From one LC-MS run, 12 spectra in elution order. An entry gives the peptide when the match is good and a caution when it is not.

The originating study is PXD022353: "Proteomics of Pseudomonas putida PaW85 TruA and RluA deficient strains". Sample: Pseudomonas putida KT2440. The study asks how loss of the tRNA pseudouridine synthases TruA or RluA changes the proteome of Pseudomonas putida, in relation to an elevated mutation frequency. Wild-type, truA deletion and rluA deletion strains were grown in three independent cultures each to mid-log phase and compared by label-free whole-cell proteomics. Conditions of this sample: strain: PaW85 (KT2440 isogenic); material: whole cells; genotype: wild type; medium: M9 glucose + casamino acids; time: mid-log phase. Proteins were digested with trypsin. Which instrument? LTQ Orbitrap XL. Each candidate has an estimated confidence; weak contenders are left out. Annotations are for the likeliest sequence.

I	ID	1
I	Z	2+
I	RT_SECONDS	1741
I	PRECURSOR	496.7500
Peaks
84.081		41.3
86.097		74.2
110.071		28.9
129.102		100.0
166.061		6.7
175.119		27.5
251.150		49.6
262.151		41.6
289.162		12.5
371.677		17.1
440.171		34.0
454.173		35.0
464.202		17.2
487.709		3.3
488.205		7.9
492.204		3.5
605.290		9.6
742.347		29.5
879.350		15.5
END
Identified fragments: [(175.119, "y1"), (262.151, "y2"), (492.204, "y4"), (605.290, "y5"), (742.347, "y6"), (371.677, "y6^2"), (251.150, "b2"), (86.097, "L/I immonium"), (110.071, "H immonium")]
Leading candidate: LHHLN(+0.98)DSR
Reliability: very likely, 95%

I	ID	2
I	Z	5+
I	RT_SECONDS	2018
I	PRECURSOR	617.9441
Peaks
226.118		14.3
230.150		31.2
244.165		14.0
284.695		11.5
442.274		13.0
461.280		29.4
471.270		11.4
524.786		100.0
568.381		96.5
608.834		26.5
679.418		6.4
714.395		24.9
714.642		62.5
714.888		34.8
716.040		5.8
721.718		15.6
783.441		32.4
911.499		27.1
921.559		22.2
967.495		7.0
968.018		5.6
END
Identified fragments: [(244.165, "y2"), (568.381, "y5"), (284.695, "y5^2"), (921.559, "y8"), (461.280, "y8^2"), (230.150, "b2"), (721.718, "b21^3"), (679.418, "y6-NH3")]
Leading candidate: TKPEQEKPAKTAEAGKPAQATPQQPVKPK isolated at M+2
Reliability: toss-up, 60%
Competing matches: something unlisted [toss-up, 40%]

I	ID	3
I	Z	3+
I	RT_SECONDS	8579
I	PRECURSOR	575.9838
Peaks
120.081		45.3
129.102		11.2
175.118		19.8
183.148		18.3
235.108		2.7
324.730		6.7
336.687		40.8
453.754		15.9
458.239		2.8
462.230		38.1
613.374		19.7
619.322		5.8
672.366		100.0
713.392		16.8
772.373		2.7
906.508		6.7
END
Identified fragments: [(175.118, "y1"), (462.230, "y4"), (672.366, "y6"), (336.687, "y6^2"), (906.508, "b8"), (453.754, "b8^2"), (120.081, "F immonium")]
Leading candidate: HKAILIDDFPIASER isolated at M+1
Reliability: very likely, 85%
Competing matches: something unlisted [long shot, 15%]

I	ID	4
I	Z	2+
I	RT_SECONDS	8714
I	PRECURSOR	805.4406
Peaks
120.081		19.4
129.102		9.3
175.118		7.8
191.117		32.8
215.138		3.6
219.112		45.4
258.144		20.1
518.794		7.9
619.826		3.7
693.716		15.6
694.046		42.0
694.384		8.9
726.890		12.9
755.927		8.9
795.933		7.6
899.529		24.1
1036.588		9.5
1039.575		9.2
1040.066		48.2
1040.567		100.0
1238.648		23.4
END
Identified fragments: [(175.118, "y1"), (899.529, "y8"), (1036.588, "y9"), (518.794, "y9^2"), (1238.648, "y11"), (619.826, "y11^2"), (726.890, "y13^2"), (258.144, "b3"), (129.102, "a2"), (795.933, "precursor-H2O^2")]
Leading candidate: GVTISDHGAIQELIR isolated at M+1
Reliability: very likely, 90%

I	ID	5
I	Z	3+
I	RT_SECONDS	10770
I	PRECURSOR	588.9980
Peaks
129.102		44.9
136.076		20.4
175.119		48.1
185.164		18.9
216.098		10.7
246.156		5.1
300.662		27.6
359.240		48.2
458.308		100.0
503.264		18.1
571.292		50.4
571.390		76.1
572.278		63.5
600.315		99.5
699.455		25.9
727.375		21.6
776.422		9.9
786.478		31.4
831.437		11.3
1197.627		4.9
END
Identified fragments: [(175.119, "y1"), (246.156, "y2"), (359.240, "y3"), (458.308, "y4"), (571.390, "y5"), (699.455, "y6"), (786.478, "y7"), (831.437, "b8"), (216.098, "SQ internal")]
Leading candidate: AKFLDQAGFSQLVLAR isolated at M+1
Reliability: near certain, 98%

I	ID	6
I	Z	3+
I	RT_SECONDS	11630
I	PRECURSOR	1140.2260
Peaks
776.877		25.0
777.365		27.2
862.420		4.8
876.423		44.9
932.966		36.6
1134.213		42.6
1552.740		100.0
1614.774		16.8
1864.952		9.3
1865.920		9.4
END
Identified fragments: [(1552.740, "y13"), (776.877, "y13^2"), (1614.774, "b13"), (876.423, "b14^2"), (932.966, "b15^2")]
Leading candidate: YVNEVAYREFITEHLPQNEFFGESVRDK isolated at M+2
Reliability: toss-up, 60%
Competing matches: something unlisted [toss-up, 40%]

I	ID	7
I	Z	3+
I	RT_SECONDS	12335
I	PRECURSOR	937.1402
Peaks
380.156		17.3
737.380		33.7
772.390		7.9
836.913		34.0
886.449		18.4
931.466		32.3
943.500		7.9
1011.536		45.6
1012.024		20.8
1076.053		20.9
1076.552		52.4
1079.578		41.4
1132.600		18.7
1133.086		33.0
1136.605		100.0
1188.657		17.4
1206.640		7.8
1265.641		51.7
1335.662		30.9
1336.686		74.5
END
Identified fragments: [(1079.578, "y9"), (1136.605, "y10"), (1265.641, "y11"), (1336.686, "y12"), (737.380, "y13^2"), (886.449, "y16^2"), (1011.536, "y18^2"), (1076.053, "y19^2"), (1132.600, "y20^2"), (1335.662, "b11"), (772.390, "b13^2"), (836.913, "b14^2"), (380.156, "b3-H2O"), (1076.552, "y19^2 isotope")]
Leading candidate: FSYFLEHIVAQHAEGPSLEHLLDR isolated at M+1
Reliability: very likely, 90%

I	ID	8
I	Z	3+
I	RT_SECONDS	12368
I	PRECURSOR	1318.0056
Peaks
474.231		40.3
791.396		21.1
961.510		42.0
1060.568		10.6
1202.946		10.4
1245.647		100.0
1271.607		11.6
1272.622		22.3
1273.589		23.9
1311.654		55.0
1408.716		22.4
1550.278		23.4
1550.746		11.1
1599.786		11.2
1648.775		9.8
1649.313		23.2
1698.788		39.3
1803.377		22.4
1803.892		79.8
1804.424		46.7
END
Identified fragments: [(791.396, "y7"), (1060.568, "y10"), (1245.647, "y12"), (1408.716, "y13"), (1311.654, "precursor-NH3^3")]
Leading candidate: TDKPIVVVGSMRPGTAMSADGMLNLYNAVAVASDKQSR isolated at M+2
Reliability: toss-up, 40%
Competing matches: TDKPIVVVGSMRPGTAMSADGMLN(+0.98)LYNAVAVASDKQSR isolated at M+1 [long shot, 20%]; something unlisted [toss-up, 40%]
Either deamidation, or the instrument picked a heavier isotope.

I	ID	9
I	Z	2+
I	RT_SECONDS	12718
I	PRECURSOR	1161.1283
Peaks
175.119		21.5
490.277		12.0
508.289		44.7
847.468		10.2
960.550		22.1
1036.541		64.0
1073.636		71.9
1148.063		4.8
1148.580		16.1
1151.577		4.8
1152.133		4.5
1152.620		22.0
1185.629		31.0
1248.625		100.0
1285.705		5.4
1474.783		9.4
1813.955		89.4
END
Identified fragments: [(175.119, "y1"), (1036.541, "y10"), (1151.577, "y11"), (1248.625, "y12"), (1474.783, "y14"), (1813.955, "y17"), (508.289, "b4"), (847.468, "b7"), (960.550, "b8"), (1073.636, "b9"), (1285.705, "b11"), (490.277, "b4-H2O"), (1152.133, "precursor-H2O^2"), (1152.620, "precursor-NH3^2")]
Leading candidate: KHELPLELLPN(+0.98)GFSLSAAIDR
Reliability: very likely, 90%

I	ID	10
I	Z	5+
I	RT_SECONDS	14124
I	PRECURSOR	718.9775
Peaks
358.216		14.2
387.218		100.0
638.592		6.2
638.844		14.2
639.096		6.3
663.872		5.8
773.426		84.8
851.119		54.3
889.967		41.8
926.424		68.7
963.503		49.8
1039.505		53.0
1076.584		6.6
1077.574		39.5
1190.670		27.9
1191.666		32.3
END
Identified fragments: [(773.426, "y6"), (387.218, "y6^2"), (663.872, "y11^2"), (851.119, "y22^3"), (926.424, "b8"), (1039.505, "b9"), (889.967, "b16^2")]
Leading candidate: KFTDETFGLPTVTDILQELDKPGRDPRPEFK isolated at M+1
Reliability: toss-up, 55%
Competing matches: KFTDETFGLPTVTDILQ(+0.98)ELDKPGRDPRPEFK [long shot, 5%]; something unlisted [toss-up, 40%]
Either deamidation, or the instrument picked a heavier isotope.

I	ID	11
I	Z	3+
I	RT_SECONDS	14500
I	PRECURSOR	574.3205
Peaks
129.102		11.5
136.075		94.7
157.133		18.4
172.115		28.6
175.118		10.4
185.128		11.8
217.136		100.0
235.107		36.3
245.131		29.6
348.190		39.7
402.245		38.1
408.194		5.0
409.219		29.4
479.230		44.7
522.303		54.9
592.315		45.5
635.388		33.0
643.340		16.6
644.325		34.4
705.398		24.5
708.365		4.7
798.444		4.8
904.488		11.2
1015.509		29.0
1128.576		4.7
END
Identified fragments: [(175.118, "y1"), (409.219, "y3"), (522.303, "y4"), (635.388, "y5"), (798.444, "y6"), (185.128, "b2"), (708.365, "b7"), (904.488, "b9-H2O"), (157.133, "a2"), (348.190, "ISF internal"), (136.075, "Y immonium")]
Leading candidate: ALDHASLLTYLISFR isolated at M+1
Reliability: near certain, 99%

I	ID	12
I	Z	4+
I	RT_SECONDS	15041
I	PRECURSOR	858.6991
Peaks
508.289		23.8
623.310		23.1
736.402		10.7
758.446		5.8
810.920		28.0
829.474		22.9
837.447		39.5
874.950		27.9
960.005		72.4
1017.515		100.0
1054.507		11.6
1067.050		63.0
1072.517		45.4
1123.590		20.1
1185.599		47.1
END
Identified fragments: [(508.289, "y4"), (623.310, "y5"), (736.402, "y6"), (837.447, "y7"), (810.920, "y14^2"), (874.950, "y15^2"), (960.005, "y17^2"), (1017.515, "y18^2"), (1067.050, "y19^2"), (1123.590, "y20^2"), (1072.517, "b11"), (1185.599, "b12"), (1054.507, "b11-H2O")]
Leading candidate: VGTTGEEVDLALLVDGLQAEREQGITIDVAYR isolated at M+1
Reliability: likely, 65%
Competing matches: VGTTGEDIDLALLVDGLQAEREQGITIDVAYR isolated at M+1 [long shot, 25%]
The fragments do not clearly separate these candidates.